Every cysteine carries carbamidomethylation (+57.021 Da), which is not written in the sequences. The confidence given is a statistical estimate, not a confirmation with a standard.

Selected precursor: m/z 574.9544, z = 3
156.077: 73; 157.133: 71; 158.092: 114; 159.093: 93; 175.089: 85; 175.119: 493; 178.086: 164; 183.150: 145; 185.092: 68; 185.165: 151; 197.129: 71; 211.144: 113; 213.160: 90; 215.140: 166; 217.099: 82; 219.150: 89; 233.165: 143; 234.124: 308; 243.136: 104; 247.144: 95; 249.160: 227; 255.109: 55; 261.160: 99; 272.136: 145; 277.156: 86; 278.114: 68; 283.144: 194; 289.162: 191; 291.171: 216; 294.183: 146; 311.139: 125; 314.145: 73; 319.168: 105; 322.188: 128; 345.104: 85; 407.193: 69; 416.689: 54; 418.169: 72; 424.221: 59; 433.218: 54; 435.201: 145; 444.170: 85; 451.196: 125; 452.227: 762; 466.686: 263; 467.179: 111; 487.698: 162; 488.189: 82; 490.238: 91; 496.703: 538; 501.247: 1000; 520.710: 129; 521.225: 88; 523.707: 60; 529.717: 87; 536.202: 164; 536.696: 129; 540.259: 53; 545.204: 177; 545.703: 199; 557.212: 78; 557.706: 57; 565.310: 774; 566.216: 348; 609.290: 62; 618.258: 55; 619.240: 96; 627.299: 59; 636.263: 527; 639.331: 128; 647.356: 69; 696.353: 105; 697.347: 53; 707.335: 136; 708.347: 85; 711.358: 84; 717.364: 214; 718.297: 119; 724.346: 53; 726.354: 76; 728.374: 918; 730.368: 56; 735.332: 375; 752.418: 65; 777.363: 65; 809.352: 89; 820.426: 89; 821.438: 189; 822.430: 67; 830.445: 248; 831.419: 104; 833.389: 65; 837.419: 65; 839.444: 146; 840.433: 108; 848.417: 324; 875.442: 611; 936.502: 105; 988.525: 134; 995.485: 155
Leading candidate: KYDNDVLFYIYNR (confidence 99%)
PTMs: none
Monoisotopic mass: 1721.8413 Da
Precursor error: +0.0 ppm
Explained intensity: 38%
Bond coverage: 9 of 12
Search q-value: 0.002
Observed mass: 1721.841 Da
Order not shown by the fragments: K1-D3, N4-D5
Matched peaks:
158.092: y1-NH3
175.119: y1
272.136: y2-NH3
289.162: y2
345.104: int. DND
407.193: b3
424.221: int. LFY
435.201: y3-NH3
444.170: int. DNDV
452.227: y3
565.310: y4
618.258: b5-H2O
619.240: b5-NH3
636.263: b5
707.335: a6
728.374: y5
735.332: b6
820.426: a7
848.417: b7
875.442: y6
988.525: y7
995.485: b8

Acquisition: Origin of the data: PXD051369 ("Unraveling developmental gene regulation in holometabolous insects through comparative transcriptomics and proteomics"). The sample was taken from Bombyx mori. Sample conditions: material: whole animal; time: egg, freshly laid (white); stage: egg. Proteins were subjected to digestion with trypsin. MS2 spectra: HCD, acquired on Orbitrap Exploris 480.